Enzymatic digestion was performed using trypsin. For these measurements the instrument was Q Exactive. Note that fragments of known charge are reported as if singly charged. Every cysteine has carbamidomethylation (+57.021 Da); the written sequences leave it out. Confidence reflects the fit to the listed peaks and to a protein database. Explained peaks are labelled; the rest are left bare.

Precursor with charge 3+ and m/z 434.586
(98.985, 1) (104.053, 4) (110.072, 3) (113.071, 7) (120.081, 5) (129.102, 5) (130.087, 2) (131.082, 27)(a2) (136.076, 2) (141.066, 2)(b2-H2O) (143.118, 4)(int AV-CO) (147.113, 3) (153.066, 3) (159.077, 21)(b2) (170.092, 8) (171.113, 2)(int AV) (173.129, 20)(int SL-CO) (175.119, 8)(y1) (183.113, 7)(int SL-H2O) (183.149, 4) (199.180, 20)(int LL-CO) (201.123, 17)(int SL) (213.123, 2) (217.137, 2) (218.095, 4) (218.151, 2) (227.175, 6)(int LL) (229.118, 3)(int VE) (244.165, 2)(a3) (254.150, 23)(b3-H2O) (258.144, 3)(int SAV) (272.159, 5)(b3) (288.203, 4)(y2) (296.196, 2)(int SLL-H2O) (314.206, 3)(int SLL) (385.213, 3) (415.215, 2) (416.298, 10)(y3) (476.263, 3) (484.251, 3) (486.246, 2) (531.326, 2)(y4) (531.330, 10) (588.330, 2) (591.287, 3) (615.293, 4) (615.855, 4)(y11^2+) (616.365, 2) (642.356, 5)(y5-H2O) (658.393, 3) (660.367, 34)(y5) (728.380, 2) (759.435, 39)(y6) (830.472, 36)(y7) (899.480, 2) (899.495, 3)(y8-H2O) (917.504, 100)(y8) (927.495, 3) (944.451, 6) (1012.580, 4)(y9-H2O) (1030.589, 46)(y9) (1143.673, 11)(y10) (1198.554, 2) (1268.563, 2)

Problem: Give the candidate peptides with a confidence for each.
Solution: ASLLSAVEDKLR
Reliability: very strong

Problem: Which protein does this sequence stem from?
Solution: Tumor susceptibility gene 101 protein (NEMVEDRAFT_v1g244032, A7SAT5), residues 267 to 278.

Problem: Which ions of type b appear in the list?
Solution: b2 and b3.

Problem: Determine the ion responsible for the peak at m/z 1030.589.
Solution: Ion: y9. m/z: 1030.589. Corresponds to the last 9 residues (LSAVEDKLR), charge 1+.